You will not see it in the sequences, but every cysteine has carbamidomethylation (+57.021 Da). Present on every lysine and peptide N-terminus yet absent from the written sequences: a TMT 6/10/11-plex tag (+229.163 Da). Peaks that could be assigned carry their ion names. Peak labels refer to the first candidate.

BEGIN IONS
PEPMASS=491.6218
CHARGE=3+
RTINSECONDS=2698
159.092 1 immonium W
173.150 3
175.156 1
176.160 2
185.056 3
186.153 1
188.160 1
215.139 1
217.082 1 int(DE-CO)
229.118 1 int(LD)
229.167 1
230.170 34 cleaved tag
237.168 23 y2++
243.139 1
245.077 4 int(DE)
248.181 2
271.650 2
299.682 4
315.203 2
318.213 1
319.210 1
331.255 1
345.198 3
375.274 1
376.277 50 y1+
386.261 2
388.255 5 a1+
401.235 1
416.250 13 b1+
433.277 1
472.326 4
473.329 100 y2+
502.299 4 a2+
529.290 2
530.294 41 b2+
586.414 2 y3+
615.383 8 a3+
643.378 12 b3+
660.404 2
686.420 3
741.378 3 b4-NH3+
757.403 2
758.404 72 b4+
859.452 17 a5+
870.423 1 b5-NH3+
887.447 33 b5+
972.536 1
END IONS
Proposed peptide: WNLDELPK (0.99)
Monoisotopic mass: 1471.8441 Da
Matched intensity: 89%
Bonds covered: 7 of 7
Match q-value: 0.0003
Protein match: Probable ATP-dependent RNA helicase DDX5 (Ddx5, A0A8I6G4Y3)
Neutral mass: 1471.844 Da
Stretches of unproven order: none

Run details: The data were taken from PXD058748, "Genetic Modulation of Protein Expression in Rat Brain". The biological material was derived from Rattus norvegicus. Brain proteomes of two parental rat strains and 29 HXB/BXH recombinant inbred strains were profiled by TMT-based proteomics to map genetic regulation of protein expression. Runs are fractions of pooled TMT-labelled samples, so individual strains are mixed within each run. Sample conditions: material: whole brain. The protein sample was treated with trypsin for digestion. Spectra were acquired by HCD fragmentation; the instrument was Orbitrap Fusion.